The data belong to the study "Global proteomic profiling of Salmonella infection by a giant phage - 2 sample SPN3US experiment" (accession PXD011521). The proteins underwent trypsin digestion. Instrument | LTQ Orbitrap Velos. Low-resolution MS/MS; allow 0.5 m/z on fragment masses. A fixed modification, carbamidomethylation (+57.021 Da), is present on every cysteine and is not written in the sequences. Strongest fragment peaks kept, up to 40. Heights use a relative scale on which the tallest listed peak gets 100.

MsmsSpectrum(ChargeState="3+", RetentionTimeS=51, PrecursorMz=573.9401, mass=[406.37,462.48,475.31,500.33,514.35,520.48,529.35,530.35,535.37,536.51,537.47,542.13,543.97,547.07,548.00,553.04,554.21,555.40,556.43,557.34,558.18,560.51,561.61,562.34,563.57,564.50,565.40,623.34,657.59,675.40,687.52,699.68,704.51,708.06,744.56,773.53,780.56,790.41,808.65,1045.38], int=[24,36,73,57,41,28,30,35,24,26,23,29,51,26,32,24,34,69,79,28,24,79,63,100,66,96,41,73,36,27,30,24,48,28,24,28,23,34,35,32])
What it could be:
#1 GVGEDISDGGSAISGAATR (possible)
Neutral mass: 1718.798 Da
Interpreted peaks: 475.31 = y5, 562.34 = y6, 675.40 = y7, 1045.38 = b12, 623.34 = b14²⁺, 687.52 = b16²⁺, 514.35 = b12-H2O²⁺